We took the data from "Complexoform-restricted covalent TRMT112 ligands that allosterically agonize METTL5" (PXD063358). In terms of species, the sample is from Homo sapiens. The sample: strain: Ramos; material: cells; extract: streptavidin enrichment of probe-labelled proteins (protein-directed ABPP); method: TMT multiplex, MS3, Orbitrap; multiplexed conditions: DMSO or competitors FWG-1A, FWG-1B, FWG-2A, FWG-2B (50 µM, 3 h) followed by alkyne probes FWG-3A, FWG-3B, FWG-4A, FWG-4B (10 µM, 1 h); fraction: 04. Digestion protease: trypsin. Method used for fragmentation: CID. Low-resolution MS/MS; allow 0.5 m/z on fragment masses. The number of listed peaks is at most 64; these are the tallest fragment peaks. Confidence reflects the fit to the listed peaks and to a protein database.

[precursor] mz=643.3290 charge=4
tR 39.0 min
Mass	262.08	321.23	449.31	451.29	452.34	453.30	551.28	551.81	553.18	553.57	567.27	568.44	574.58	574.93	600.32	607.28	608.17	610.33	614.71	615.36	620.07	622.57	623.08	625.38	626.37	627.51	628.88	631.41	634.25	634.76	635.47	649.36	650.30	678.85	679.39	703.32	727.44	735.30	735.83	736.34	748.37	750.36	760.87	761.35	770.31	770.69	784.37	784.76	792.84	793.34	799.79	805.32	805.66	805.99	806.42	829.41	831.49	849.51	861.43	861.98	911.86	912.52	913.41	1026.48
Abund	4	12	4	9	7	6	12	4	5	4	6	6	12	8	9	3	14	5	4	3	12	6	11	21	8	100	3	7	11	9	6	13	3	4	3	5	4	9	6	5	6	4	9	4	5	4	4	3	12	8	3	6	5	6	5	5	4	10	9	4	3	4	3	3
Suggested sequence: [TMTpro]-GTADVTHDLQEM[Oxidation]K[TMTpro]EESR, probability 0.99
Modified residues: a TMTpro tag on the N-terminus, oxidation on M12 and a TMTpro tag on K13
Elemental formula: C94[13C]14H178N26[15N]4O39S
Mass error: -2.7 ppm
Matched intensity: 19%
Bonds covered: 7 of 16
Species: Homo sapiens
Observed mass: 2569.287 Da
Identified fragments:
608.17 b9 2+
649.36 b4
551.28 b8 2+
792.84 y10 2+
849.51 b6
735.30 y9 2+
861.43 y11 2+
748.37 b5
262.08 y2
831.49 b6-H2O
650.30 b4 M+1